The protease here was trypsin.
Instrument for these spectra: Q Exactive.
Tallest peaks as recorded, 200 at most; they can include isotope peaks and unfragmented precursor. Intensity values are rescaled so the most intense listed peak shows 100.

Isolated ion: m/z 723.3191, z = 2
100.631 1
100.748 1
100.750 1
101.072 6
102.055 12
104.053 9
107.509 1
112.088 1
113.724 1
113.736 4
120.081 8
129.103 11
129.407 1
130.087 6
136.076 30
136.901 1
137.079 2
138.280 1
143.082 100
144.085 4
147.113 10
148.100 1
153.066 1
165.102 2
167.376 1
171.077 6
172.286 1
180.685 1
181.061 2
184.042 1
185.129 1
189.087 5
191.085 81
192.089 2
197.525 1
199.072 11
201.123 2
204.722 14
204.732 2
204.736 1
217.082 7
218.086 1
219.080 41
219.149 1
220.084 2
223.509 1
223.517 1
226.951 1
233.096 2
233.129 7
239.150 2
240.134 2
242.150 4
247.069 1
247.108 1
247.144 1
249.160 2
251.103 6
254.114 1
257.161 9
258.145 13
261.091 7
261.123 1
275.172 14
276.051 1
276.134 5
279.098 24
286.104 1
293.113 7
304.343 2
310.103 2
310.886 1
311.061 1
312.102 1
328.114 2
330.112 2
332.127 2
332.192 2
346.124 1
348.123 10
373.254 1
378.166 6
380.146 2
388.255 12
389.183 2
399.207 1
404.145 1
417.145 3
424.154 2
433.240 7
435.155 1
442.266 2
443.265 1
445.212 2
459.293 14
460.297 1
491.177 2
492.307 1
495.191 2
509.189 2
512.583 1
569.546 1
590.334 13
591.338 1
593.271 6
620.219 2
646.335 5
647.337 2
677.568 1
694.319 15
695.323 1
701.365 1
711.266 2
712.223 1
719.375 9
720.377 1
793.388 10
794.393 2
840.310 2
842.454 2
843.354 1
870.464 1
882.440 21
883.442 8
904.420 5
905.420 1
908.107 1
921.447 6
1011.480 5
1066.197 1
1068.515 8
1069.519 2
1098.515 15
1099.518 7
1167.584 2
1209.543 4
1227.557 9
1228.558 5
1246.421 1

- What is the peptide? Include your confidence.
  SMESEYEMALQK
Reliability: secure, 99%

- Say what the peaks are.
  147.11  y1
275.17  y2
388.26  y3
459.29  y4
590.33  y5
719.38  y6
882.44  y7
1011.48  y8
1098.52  y9
1227.56  y10
219.08  b2
348.12  b3
435.16  b4
129.10  y1-H2O
130.09  y1-NH3
257.16  y2-H2O
258.15  y2-NH3
442.27  y4-NH3
701.37  y6-H2O
1209.54  y10-H2O
330.11  b3-H2O
417.15  b4-H2O
191.09  a2
185.13  internal AL
189.09  internal ES-CO
199.07  internal ES-H2O
217.08  internal ES
233.10  internal ME-CO
242.15  internal LQ
261.09  internal ME
293.11  internal EY
328.11  internal ESE-H2O
332.13  internal EMA
346.12  internal ESE
380.15  internal SEY
424.15  internal YEM
445.21  internal EMAL
495.19  internal YEMA
509.19  internal ESEY
101.07  immonium Q
102.06  immonium E
104.05  immonium M
136.08  immonium Y
137.08  immonium Y 13C
192.09  a2 13C
218.09  internal ES 13C
220.08  b2 13C
460.30  y4 13C
591.34  y5 13C
720.38  y6 13C
883.44  y7 13C
1099.52  y9 13C
1228.56  y10 13C
Probably mixed in: YDVFQVTC[Carbamidomethyl]TQGK [z=2] - b2 279.10, y3 332.19, b3 378.17, y4 433.24, y5 593.27, y6 694.32, y7 793.39, y8 921.45, y9 1068.52, y10 1167.58